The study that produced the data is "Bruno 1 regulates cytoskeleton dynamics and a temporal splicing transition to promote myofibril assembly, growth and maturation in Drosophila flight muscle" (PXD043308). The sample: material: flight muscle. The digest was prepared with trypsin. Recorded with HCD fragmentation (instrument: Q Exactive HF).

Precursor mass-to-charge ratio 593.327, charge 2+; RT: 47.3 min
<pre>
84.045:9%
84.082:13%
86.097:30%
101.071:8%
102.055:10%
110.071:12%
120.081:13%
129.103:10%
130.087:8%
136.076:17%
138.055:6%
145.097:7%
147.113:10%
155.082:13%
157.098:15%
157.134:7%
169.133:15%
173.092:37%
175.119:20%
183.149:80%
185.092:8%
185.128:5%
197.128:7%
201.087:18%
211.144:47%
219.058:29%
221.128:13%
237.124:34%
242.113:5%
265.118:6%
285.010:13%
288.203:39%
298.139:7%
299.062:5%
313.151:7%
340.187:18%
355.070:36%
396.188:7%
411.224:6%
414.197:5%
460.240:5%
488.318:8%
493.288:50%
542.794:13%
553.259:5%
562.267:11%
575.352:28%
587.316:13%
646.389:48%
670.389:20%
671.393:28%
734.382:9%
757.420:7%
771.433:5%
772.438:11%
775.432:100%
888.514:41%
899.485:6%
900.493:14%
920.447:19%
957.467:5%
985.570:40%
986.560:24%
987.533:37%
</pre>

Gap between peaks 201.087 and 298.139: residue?
The observed gap, 97.052, agrees with the residue mass of proline (P), 97.053.

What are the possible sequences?
AEPLEASTIVR
How sure: very strong, 99%

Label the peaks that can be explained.
84.045 -> Imm-E-H2O, 86.097 -> Imm-L/I, 102.055 -> Imm-E, 173.092 -> a2+, 175.119 -> y1+, 201.087 -> b2+, 298.139 -> b3+, 340.187 -> int(EPL), 411.224 -> b4+, 488.318 -> y4+, 493.288 -> y9++, 575.352 -> y5+, 646.389 -> y6+, 757.420 -> y7-H2O+, 775.432 -> y7+, 888.514 -> y8+, 985.570 -> y9+

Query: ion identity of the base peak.
The ion at m/z 775.432 is y7+, corresponding to the last 7 residues (EASTIVR), charge 1+.

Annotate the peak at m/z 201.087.
mz=201.087; ion=b2+; description=the first 2 residues (AE), charge 1+

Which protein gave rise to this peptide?
AT30027p (CG10063, Q8T3V3), residues 108 to 118 (shared; other genes: 1).